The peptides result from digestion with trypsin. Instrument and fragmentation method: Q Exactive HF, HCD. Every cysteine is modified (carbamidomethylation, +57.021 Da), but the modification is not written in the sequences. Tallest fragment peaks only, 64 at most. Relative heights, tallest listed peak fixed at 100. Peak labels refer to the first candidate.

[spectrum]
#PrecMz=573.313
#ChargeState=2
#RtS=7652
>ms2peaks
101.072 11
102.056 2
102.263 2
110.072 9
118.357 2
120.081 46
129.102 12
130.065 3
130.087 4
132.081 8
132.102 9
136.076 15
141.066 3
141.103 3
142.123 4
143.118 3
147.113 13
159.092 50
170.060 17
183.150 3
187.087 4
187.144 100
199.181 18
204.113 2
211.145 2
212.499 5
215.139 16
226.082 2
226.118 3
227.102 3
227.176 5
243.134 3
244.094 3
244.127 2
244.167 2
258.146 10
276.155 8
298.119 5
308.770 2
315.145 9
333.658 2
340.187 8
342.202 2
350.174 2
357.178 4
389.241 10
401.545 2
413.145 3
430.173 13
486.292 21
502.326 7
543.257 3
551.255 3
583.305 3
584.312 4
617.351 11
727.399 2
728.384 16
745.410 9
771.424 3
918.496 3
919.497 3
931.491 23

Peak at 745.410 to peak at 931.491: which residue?
Between the peaks lies a gap of 186.081, matching tryptophan (W), for which the residue mass is 186.079.

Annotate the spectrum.
147.113 y1+; 276.155 y2+; 389.241 y3+; 502.326 y4+; 617.351 y5+; 745.410 y6+; 931.491 y7+; 215.139 b2+; 129.102 y1-H2O+; 130.087 y1-NH3+; 258.146 y2-H2O+; 727.399 y6-H2O+; 728.384 y6-NH3+; 187.144 a2+; 199.181 int(II-CO); 227.176 int(II); 243.134 int(IE); 244.094 int(QD); 315.145 int(WQ); 342.202 int(DII); 357.178 int(QDI); 430.173 int(WQD); 543.257 int(LWQD); 101.072 Imm-Q; 102.056 Imm-E; 159.092 Imm-W

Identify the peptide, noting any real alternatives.
1. TLWQDIIEK (prob. 99%)